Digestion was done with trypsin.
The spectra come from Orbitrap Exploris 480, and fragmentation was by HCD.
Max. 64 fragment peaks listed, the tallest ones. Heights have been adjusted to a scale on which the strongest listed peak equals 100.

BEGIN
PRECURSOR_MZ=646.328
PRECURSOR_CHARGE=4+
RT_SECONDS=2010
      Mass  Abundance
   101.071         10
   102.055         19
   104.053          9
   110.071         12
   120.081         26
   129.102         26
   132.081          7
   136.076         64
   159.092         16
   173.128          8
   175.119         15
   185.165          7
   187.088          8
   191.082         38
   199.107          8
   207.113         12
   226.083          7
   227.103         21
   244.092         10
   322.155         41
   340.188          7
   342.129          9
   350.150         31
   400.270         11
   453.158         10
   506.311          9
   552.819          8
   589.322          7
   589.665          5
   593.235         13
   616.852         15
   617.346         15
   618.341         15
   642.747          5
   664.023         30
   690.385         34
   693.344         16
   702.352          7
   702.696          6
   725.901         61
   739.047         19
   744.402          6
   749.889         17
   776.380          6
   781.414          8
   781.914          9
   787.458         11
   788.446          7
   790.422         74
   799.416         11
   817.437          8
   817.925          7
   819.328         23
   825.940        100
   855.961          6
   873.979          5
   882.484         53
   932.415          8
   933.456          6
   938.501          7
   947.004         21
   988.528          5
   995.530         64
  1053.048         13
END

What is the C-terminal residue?
The residue is arginine (R).

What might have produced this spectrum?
{"YWQDPELAEAFQARNKEAFIR": "99%"}

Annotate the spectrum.
175.119  y1
506.311  y4
552.819  y9²⁺
616.852  y10²⁺
690.385  y11²⁺
725.901  y12²⁺
790.422  y13²⁺
825.940  y14²⁺
882.484  y15²⁺
947.004  y16²⁺
995.530  y17²⁺
664.023  y17³⁺
1053.048  y18²⁺
350.150  b2
593.235  b4
819.328  b6
932.415  b7
617.346  y5-H2O
781.414  y13-H2O²⁺
781.914  y13-NH3²⁺
322.155  a2
199.107  PE-CO internal
227.103  PE internal
244.092  QD internal
340.188  PEL internal
342.129  DPE internal
101.071  imm(Q)
102.055  imm(E)
120.081  imm(F)
136.076  imm(Y)
159.092  imm(W)

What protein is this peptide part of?
Alpha-glucan phosphorylase (Amuc_0235, B2UMC9), residues 304 to 324.